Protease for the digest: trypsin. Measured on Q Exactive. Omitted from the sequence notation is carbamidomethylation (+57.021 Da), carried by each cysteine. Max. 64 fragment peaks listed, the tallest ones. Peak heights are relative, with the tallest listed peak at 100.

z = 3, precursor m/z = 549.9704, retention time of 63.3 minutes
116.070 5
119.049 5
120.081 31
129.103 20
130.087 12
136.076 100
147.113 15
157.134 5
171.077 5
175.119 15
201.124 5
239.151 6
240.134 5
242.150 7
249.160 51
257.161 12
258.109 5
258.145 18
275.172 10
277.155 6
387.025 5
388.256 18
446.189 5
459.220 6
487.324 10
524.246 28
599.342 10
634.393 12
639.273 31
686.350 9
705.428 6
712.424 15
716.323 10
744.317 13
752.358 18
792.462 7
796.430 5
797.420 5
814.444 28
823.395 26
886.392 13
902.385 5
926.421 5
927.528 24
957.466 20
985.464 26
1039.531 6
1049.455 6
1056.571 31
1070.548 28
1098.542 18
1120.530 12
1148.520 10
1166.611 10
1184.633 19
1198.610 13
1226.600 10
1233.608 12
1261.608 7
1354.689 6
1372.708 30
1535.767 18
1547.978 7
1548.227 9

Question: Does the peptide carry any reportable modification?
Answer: No, none to report.

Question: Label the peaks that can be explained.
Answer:
175.119 y1 +R
524.246 y4 +SFD
639.273 y5 +D
752.358 y6 +L
823.395 y7 +A
599.342 b5
712.424 b6 +I
120.081 imm. F

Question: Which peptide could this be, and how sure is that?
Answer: IKDIEIIALDSFDR (confident)

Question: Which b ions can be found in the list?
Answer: b5 and b6.

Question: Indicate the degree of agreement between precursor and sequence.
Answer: By calculation the m/z is 549.9699, which means an error of +0.9 ppm.

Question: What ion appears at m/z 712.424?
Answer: Peak at m/z 712.424, assigned b6: the first 6 residues (IKDIEI), charge 1+.